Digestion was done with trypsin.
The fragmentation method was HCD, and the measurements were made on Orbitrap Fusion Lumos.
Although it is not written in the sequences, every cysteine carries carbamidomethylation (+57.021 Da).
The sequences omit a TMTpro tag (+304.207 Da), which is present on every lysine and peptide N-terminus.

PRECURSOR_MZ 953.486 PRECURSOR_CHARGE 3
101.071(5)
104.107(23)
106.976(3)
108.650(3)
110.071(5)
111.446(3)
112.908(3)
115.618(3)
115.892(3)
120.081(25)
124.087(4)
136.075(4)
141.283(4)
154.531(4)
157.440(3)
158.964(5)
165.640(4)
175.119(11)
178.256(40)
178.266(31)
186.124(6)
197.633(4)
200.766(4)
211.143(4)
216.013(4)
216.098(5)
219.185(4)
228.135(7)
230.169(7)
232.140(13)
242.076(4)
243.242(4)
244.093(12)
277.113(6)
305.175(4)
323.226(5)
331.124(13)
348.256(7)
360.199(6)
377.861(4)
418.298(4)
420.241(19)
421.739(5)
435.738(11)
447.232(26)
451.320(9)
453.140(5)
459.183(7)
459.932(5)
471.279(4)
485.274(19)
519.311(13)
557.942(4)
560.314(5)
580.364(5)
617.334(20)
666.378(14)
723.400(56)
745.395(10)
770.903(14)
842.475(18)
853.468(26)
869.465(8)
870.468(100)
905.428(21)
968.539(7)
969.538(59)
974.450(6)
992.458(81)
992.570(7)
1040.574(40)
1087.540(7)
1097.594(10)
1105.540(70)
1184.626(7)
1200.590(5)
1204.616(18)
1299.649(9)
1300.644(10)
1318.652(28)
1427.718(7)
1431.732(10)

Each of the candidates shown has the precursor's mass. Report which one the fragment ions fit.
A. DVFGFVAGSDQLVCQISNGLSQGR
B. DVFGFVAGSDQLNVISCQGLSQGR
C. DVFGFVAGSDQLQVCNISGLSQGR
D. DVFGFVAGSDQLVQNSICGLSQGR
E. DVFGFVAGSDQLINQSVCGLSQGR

Choose B, DVFGFVAGSDQLNVISCQGLSQGR.

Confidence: 0.99
Annotated peaks: 870.468 b5, 992.458 y9, 1105.540 y10, 969.538 b6, 723.400 b4, 1040.574 b7, 1318.652 y12, 447.232 y4, 120.081 imm(F), 905.428 y8, 617.334 y6, 420.241 b1, 842.475 a5, 1204.616 y11, 666.378 b3, 232.140 y2, 519.311 b2, 331.124 int(SDQ), 244.093 int(DQ), 175.119 y1, 1300.644 y12-H2O, 1431.732 y13, 1097.594 b8, 745.395 y7, 1299.649 b10, 1184.626 b9, 228.135 int(LN), 1087.540 y10-H2O, 1427.718 b11, 974.450 y9-H2O, 360.199 y3, 560.314 y5, 101.071 imm(Q), 216.098 int(SQ)